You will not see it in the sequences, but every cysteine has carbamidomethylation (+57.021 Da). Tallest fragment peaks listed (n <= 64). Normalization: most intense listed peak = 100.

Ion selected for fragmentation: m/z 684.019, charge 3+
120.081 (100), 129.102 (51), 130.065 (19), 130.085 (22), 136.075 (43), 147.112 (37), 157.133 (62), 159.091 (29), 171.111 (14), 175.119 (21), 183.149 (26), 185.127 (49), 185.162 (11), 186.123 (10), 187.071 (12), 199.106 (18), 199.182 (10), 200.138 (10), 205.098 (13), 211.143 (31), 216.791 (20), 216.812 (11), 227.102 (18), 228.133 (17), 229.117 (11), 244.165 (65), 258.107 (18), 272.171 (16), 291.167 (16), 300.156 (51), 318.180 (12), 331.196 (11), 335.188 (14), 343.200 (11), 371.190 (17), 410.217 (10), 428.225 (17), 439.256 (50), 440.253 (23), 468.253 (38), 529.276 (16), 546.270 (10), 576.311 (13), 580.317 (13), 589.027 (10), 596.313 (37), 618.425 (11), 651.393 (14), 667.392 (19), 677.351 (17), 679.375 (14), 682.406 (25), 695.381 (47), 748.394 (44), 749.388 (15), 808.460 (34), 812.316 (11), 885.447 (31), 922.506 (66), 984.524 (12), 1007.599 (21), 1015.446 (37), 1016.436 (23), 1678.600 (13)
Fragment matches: 147.112 y1 +K, 291.167 y3 +SG, 428.225 y4 +H, 529.276 y5 +T, 1015.446 y9, 468.253 b4, 596.313 b6 +GA, 695.381 b7 +V, 808.460 b8 +L, 922.506 b9 +N, 129.102 y1-H2O, 130.085 y1-NH3, 186.123 y2-H2O, 410.217 y4-H2O, 228.133 internal-GAV
Best hit: (+26)-RGIDGAVLNIPEEMTHSGK (prob. 0.75)
Precursor neutral mass: 2049.035 Da

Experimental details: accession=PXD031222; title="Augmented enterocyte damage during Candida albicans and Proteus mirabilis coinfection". The study covers Candida albicans and Proteus mirabilis HI4320. Sample conditions: strain: HI4320; medium: KBM cell culture medium; treatment: none (unconditioned medium); time: 5 h. Cleaved with trypsin. For these measurements the instrument was Q Exactive HF.